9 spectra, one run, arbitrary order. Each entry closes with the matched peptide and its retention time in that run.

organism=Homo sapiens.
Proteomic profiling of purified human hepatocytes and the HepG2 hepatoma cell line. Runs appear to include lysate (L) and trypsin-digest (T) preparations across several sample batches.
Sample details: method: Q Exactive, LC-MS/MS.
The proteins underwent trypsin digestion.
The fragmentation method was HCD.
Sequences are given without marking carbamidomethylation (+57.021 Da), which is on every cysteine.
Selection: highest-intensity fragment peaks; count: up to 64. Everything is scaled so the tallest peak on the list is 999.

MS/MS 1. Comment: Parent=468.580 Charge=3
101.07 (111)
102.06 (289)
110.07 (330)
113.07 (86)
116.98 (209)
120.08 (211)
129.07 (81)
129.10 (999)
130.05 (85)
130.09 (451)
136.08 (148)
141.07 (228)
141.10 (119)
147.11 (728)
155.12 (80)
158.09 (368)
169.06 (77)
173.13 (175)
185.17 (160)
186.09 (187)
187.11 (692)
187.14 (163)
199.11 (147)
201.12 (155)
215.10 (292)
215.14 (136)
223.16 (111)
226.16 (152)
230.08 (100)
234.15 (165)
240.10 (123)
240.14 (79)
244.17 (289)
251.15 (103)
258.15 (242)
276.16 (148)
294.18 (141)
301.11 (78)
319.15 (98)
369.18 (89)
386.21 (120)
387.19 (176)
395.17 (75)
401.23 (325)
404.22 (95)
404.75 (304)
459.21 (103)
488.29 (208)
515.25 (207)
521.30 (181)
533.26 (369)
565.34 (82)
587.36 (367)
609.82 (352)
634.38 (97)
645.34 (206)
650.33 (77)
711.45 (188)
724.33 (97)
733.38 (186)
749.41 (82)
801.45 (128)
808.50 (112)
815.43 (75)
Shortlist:
#1 NASRIESLEQEK (99%)
Interpreted peaks: Q immonium 101.07, E immonium 102.06, y1-H2O 129.10, y1-NH3 130.09, y1 147.11, a2 158.09, b2-NH3 169.06, b2 186.09, y2-H2O 258.15, y2 276.16, y3-H2O 386.21, y3-NH3 387.19, y3 404.22, int(ESLE) 459.21, y4-H2O 515.25, y4 533.26, y10^2 609.82, y11^2 645.34, y6 733.38
Recorded at 31.1 min

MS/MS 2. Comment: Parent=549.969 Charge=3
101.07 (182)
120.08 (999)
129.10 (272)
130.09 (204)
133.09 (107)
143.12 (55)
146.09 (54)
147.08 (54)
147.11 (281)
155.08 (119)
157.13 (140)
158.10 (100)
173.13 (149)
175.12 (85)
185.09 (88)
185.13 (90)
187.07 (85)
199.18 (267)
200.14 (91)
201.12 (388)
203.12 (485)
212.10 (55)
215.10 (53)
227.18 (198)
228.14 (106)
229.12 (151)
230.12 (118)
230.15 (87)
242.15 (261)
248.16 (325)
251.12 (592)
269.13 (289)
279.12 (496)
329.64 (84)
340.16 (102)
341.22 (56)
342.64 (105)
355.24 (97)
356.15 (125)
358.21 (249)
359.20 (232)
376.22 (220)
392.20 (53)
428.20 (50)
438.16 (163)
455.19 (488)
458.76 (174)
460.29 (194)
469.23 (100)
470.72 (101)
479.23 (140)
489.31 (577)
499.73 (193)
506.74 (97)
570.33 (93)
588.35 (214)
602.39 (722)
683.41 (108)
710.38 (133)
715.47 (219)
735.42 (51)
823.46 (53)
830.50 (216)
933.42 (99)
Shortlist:
#1 FMLSPGNADILIQTK (99%)
Interpreted peaks: Q immonium 101.07, F immonium 120.08, y1-H2O 129.10, y1-NH3 130.09, y1 147.11, int(PG) 155.08, int(LS-CO) 173.13, int(SP) 185.09, int(AD) 187.07, int(IL-CO) 199.18, int(LS) 201.12, int(QT-H2O) 212.10, int(IL) 227.18, int(DI) 229.12, int(QT) 230.12, y2-H2O 230.15, int(IQ) 242.15, y2 248.16, a2 251.12, int(PGN) 269.13, b2 279.12, int(PGNA) 340.16, int(LIQ) 355.24, y3-H2O 358.21, y3-NH3 359.20, y3 376.22, b3 392.20, int(PGNAD) 455.19, b4 479.23, y4 489.31, y5 602.39, y6 715.47, y7 830.50, b9 933.42
Recorded at 169.3 min

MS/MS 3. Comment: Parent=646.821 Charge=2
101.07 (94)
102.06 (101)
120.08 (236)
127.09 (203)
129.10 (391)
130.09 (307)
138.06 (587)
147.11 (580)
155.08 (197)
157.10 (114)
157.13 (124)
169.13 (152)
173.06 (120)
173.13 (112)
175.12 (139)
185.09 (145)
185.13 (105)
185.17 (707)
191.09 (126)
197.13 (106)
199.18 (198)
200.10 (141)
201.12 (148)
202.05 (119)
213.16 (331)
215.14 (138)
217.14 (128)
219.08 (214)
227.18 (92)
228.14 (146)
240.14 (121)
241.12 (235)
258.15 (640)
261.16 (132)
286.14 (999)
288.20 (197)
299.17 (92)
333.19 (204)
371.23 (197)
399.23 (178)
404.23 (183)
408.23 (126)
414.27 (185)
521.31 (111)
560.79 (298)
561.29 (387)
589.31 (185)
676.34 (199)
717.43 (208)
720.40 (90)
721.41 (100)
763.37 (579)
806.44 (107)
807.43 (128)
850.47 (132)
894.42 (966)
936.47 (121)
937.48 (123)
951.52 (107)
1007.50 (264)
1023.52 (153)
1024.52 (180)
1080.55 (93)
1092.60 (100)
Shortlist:
#1 N[Deamidated]GLIMSSGQAWK (99%)
Interpreted peaks: Q immonium 101.07, y1-H2O 129.10, y1-NH3 130.09, y1 147.11, b2 173.06, a3 258.15, b3 286.14, y2 333.19, a4 371.23, b4 399.23, y3 404.23, y5 589.31, y6 676.34, y7 763.37, y8 894.42, y9 1007.50
Recorded at 115.5 min

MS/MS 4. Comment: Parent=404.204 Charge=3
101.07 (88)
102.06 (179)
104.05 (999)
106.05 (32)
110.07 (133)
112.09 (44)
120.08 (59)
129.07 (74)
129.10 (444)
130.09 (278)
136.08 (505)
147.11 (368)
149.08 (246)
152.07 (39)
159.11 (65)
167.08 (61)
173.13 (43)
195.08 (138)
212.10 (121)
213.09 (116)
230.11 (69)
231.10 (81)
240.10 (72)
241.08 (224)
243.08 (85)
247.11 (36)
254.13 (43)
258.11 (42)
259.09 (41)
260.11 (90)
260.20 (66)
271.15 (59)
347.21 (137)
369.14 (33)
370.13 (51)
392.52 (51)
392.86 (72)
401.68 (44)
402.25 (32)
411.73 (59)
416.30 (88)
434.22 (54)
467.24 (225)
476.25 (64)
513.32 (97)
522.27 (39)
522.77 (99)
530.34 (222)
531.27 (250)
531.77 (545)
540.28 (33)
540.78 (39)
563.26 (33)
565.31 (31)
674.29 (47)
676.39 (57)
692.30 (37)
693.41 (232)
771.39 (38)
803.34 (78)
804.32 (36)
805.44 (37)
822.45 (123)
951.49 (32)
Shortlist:
#1 MQEEYNRIK (99%)
Interpreted peaks: Q immonium 101.07, E immonium 102.06, M immonium 104.05, R-NH3 immonium 112.09, y1-H2O 129.10, y1-NH3 130.09, Y immonium 136.08, y1 147.11, int(QE-CO) 230.11, int(EE-CO) 231.10, int(QE-H2O) 240.10, int(EE-H2O) 241.08, b2-NH3 243.08, int(QE) 258.11, int(EE) 259.09, b2 260.11, y2 260.20, int(NR) 271.15, y5^2 347.21, y6^2 411.73, y3 416.30, int(YNR) 434.22, y7-H2O^2 467.24, y7^2 476.25, y4-NH3 513.32, y4 530.34, y8-H2O^2 531.27, y8-NH3^2 531.77, y8^2 540.28, y8^2+i 540.78, int(EYNR) 563.26, y5-NH3 676.39, y5 693.41, y6 822.45, y7 951.49
Recorded at 24.1 min

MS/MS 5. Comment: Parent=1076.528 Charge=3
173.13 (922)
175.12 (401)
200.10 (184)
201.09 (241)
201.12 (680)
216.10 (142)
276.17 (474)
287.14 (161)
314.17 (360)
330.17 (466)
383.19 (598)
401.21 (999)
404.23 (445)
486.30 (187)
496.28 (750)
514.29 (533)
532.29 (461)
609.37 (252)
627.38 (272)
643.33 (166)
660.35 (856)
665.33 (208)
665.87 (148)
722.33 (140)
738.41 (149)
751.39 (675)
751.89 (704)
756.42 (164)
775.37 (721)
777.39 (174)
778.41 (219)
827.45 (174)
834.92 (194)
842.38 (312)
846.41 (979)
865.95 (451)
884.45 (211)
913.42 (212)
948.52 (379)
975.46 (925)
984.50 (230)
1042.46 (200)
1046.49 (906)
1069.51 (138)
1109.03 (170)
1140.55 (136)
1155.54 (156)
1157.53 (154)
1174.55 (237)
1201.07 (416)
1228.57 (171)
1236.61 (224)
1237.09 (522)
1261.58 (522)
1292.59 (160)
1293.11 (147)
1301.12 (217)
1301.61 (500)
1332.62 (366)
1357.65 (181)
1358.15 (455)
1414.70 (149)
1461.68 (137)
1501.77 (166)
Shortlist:
#1 SIEALLEAGQARDAQDVQASQAEADQQQTR (99%)
Interpreted peaks: a2 173.13, y1 175.12, int(QA) 200.10, int(EA) 201.09, b2 201.12, int(SQ) 216.10, y2 276.17, int(QAS) 287.14, int(IEA) 314.17, b3 330.17, b4-H2O 383.19, b4 401.21, y3 404.23, a5 486.30, b5-H2O 496.28, b5 514.29, y4 532.29, b6-H2O 609.37, b6 627.38, y5 660.35, y13-NH3^2 722.33, b7-H2O 738.41, b7 756.42, y6 775.37, b8 827.45, b16^2 834.92, y7 846.41, b17^2 884.45, y8 975.46, y9 1046.49, y10-NH3 1157.53, y10 1174.55, y22^2 1201.07, y11 1261.58, y24-NH3^2 1292.59, y24^2 1301.12, y24^2+i 1301.61, y12 1332.62, y25^2 1357.65, y25^2+i 1358.15
Recorded at 121.9 min

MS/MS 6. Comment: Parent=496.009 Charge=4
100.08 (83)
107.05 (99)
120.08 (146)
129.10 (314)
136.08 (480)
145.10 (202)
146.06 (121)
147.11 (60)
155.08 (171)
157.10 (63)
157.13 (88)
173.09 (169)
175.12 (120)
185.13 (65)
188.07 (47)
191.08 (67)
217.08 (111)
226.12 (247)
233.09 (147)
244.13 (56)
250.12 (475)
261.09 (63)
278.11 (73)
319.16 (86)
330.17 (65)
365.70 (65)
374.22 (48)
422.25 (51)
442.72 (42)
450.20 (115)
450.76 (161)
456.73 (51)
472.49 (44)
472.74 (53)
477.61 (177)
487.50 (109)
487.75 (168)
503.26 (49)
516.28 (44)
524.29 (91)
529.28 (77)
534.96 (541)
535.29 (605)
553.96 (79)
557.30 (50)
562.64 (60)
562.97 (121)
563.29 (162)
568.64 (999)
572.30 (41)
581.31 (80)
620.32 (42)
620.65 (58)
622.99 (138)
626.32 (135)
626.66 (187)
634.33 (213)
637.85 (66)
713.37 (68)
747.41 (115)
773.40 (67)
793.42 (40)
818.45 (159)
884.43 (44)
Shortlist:
#1 NYTGDRLNFGLAREQAR (99%)
Interpreted peaks: F immonium 120.08, Y immonium 136.08, int(LA-CO) 157.13, y1 175.12, int(LA) 185.13, a2 250.12, b2-NH3 261.09, b2 278.11, y6^2 365.70, y3 374.22, y7^2 422.25, y8^2 450.76, y12^3 477.61, y4 503.26, y9^2 524.29, y14^3 534.96, y14^3+i 535.29, y15^3 568.64, y10-H2O^2 572.30, y10^2 581.31, y16^3 622.99, y11^2 637.85, y6-NH3 713.37, y14-NH3^2 793.42
Recorded at 69.2 min

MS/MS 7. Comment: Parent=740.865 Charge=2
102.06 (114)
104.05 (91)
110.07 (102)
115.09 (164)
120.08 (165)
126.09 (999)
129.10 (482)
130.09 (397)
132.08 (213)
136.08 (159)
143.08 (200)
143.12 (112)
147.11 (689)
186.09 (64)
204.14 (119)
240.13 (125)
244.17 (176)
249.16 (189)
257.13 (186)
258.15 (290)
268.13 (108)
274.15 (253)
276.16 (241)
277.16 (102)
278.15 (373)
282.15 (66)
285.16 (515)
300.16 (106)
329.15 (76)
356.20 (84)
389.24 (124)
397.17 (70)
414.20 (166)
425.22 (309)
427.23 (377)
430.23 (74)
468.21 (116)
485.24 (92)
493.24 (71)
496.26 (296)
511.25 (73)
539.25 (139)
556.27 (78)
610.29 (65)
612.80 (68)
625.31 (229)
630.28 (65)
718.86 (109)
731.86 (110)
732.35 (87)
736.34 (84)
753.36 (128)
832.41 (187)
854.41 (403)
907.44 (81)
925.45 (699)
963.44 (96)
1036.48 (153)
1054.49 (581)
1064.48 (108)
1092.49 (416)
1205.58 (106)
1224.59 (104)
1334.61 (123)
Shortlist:
#1 AANK[Acetyl]EATQEAFMK (90%)
#2 [Acetyl]-AANKEATQEAFMK (10%)
Localization is not certain.
Interpreted peaks (first sequence): E immonium 102.06, M immonium 104.05, a2 115.09, F immonium 120.08, K(ac)-NH3 immonium 126.09, y1-H2O 129.10, y1-NH3 130.09, b2 143.08, K(ac) immonium 143.12, y1 147.11, int(AN) 186.09, b3 257.13, y2 278.15, int(K[Acetyl]E-H2O) 282.15, int(NK[Acetyl]) 285.16, int(K[Acetyl]E) 300.16, int(QEA) 329.15, int(ANK[Acetyl]) 356.20, int(NK[Acetyl]E) 414.20, y3 425.22, b4 427.23, int(ANK[Acetyl]E) 485.24, y4 496.26, b5-NH3 539.25, b5 556.27, b6-NH3 610.29, y10^2 612.80, y5 625.31, parent-H2O^2 731.86, parent-NH3^2 732.35, y6-NH3 736.34, y6 753.36, y7 854.41, y8-H2O 907.44, y8 925.45, y9-H2O 1036.48, y9 1054.49, b12 1334.61
Recorded at 60.6 min

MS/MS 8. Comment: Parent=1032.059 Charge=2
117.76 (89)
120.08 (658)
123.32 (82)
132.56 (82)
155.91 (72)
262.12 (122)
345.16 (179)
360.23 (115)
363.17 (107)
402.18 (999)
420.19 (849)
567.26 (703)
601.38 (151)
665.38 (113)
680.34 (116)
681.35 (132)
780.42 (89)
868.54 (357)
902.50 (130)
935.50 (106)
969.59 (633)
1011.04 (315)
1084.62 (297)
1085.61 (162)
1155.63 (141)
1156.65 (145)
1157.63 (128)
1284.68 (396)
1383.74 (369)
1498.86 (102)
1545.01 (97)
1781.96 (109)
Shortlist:
#1 [Carbamyl]-AFTGFIVEADTPGIQIGRK (99%)
Interpreted peaks: F immonium 120.08, b2 262.12, b3-H2O 345.16, y3 360.23, b3 363.17, b4-H2O 402.18, b4 420.19, b5 567.26, y5 601.38, b6 680.34, y8 868.54, y9 969.59, y10 1084.62, y11 1155.63, y12 1284.68, y13 1383.74
Recorded at 206.0 min

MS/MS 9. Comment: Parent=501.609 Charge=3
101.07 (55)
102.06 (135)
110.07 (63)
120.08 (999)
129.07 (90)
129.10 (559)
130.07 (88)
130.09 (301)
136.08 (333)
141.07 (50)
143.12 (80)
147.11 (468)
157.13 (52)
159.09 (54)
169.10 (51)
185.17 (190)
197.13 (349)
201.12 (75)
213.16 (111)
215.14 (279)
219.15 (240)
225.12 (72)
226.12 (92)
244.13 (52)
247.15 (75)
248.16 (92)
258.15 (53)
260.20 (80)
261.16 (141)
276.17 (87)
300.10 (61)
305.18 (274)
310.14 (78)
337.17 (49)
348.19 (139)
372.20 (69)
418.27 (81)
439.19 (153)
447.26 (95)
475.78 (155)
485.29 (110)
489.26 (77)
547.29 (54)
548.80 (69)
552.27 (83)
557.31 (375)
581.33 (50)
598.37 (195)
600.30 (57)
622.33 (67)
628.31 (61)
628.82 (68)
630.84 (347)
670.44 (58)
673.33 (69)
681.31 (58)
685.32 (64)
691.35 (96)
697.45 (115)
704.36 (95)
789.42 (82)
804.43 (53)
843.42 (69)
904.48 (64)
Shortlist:
#1 ELFYRVNYIGTK (99%)
Interpreted peaks: a1 102.06, F immonium 120.08, y1-H2O 129.10, y1-NH3 130.09, Y immonium 136.08, y1 147.11, y4-NH3^2 201.12, a2 215.14, b2-H2O 225.12, y2 248.16, y3 305.18, y6^2 348.19, b3-H2O 372.20, y4 418.27, y8^2 475.78, y9-NH3^2 548.80, y9^2 557.31, y5 581.33, y10-NH3^2 622.33, y10^2 630.84, b5-H2O 691.35, b7-H2O 904.48
Recorded at 98.7 min